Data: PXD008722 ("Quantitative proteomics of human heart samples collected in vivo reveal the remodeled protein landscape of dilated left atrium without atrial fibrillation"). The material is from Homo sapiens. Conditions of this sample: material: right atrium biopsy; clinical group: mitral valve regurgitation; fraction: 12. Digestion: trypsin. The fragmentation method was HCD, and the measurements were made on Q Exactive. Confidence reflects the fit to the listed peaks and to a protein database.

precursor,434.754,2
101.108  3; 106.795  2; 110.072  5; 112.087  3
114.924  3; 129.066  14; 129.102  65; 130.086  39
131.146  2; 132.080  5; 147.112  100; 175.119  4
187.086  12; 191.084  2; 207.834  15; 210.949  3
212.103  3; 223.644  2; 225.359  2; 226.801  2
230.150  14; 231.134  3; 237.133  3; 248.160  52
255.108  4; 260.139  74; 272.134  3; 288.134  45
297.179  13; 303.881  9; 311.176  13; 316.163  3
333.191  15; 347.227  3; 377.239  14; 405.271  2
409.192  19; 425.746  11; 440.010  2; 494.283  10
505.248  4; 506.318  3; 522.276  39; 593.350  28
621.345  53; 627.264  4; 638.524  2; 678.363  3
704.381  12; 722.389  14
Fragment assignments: {"y1 +K": 147.112, "y2 +T": 248.160, "y3 +V": 347.227, "y6++ +RHL": 377.239, "b2 +DR": 272.134, "b3 +H": 409.192, "b4 +L": 522.276, "b5 +V": 621.345, "b5++": 311.176, "b6 +T": 722.389, "y1-H2O": 129.102, "y1-NH3": 130.086, "y2-H2O": 230.150, "y2-NH3": 231.134, "b2-NH3": 255.108, "b4-NH3": 505.248, "b6-H2O": 704.381, "a4": 494.283, "a5": 593.350, "precursor-H2O++": 425.746, "internal RHLV": 506.318, "immonium K": 101.108, "immonium H": 110.072, "immonium R-NH3": 112.087}
ID: DRHLVTK
Probability correct: 0.99
Runners-up: nothing close
Modifications: none | Monoisotopic mass: 867.4926 Da | Backbone bonds with an ion: 6 of 6 | From protein: Glycerol-3-phosphate acyltransferase 3 (GPAT3, Q53EU6) | Location: 278-284 | Taxon: Homo sapiens | Measured neutral mass: 867.493 Da